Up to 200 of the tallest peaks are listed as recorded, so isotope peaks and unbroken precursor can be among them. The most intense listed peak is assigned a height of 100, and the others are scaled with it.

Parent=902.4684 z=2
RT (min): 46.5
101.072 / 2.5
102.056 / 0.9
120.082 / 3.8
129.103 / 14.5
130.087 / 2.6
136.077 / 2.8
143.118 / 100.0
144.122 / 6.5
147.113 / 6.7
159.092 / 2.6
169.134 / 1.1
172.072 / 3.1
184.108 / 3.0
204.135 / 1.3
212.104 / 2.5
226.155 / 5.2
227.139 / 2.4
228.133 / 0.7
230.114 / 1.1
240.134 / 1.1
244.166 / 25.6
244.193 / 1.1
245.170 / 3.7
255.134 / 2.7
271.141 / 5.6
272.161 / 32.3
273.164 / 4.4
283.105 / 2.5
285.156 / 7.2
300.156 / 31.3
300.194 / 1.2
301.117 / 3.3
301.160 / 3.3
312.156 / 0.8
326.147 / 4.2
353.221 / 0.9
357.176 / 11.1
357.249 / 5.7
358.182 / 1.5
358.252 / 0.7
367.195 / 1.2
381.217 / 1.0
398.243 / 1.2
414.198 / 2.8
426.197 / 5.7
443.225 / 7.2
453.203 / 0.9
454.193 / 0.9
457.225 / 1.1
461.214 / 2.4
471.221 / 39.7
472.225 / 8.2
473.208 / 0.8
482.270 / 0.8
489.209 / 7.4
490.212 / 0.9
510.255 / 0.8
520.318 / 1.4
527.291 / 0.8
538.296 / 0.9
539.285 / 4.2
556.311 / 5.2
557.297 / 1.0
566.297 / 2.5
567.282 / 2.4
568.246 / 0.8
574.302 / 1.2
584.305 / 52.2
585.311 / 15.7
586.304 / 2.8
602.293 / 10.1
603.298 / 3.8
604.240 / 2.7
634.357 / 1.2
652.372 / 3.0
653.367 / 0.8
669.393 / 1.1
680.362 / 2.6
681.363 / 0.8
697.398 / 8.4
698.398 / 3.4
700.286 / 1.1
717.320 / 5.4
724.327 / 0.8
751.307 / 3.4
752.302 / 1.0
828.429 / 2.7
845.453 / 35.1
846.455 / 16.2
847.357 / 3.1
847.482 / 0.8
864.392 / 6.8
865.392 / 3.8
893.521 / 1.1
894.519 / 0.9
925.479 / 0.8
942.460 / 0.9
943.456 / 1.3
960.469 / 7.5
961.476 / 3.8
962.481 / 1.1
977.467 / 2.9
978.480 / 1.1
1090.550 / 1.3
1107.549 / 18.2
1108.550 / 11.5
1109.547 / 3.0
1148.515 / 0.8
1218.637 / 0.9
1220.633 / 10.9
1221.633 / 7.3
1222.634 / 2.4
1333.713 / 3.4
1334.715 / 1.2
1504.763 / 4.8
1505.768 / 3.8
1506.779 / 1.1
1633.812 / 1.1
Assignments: [(147.11, "y1 +K"), (244.17, "y2 +P"), (357.25, "y3 +L"), (520.32, "y4 +Y"), (634.36, "y5 +N"), (845.45, "y7 +PN"), (1107.55, "y9 +FD"), (1220.63, "y10 +I"), (1333.71, "y11 +L"), (1633.81, "y14 +EGN"), (300.16, "b2 +[Carbamidomethyl]-IE"), (357.18, "b3 +G"), (471.22, "b4 +N"), (584.31, "b5 +L"), (129.10, "y1-H2O"), (130.09, "y1-NH3"), (226.16, "y2-H2O"), (227.14, "y2-NH3"), (828.43, "y7-NH3"), (943.46, "y8-NH3"), (454.19, "b4-NH3"), (566.30, "b5-H2O"), (567.28, "b5-NH3"), (680.36, "b6-NH3"), (942.46, "b8-NH3"), (143.12, "a1"), (272.16, "a2"), (443.23, "a4"), (556.31, "a5"), (172.07, "internal-GN"), (184.11, "internal-PN-CO"), (212.10, "internal-PN"), (228.13, "internal-NL"), (283.11, "internal-EGN-H2O"), (285.16, "internal-GNL"), (301.12, "internal-EGN"), (326.15, "internal-PNN"), (398.24, "internal-GNLI"), (414.20, "internal-EGNL"), (489.21, "internal-PNNY"), (602.29, "internal-PNNYL"), (102.06, "imm. E"), (120.08, "imm. F"), (136.08, "imm. Y"), (144.12, "a1 iso1"), (245.17, "y2 iso1"), (273.16, "a2 iso1"), (301.16, "b2 iso1"), (358.18, "b3 iso1"), (358.25, "y3 iso1"), (472.23, "b4 iso1"), (490.21, "internal-PNNY iso1"), (585.31, "b5 iso1"), (603.30, "internal-PNNYL iso1"), (681.36, "b6-NH3 iso1"), (846.46, "y7 iso1"), (1108.55, "y9 iso1"), (1109.55, "y9 iso2"), (1221.63, "y10 iso1"), (1222.63, "y10 iso2"), (1334.72, "y11 iso1")]
Possible sequences:
1) [Carbamidomethyl]-IEGNLIFDPNNYLPK: 85%
2) something else: 15%
PTMs: carbamidomethylation on the N-terminus
Elemental formula: C83H126N20O25
Theoretical neutral mass: 1802.9203 Da
Share of listed intensity explained: 82%
Bonds covered: 12 of 14
Organism: Homo sapiens
Order taken from the database: F7-D8, P9-N10

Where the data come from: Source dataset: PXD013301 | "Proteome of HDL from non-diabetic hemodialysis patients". Taxon: Homo sapiens. Recorded for this sample: material: HDL from plasma; clinical group: hemodialysis, non-diabetic. The proteins had been digested by trypsin. MS used: Q Exactive.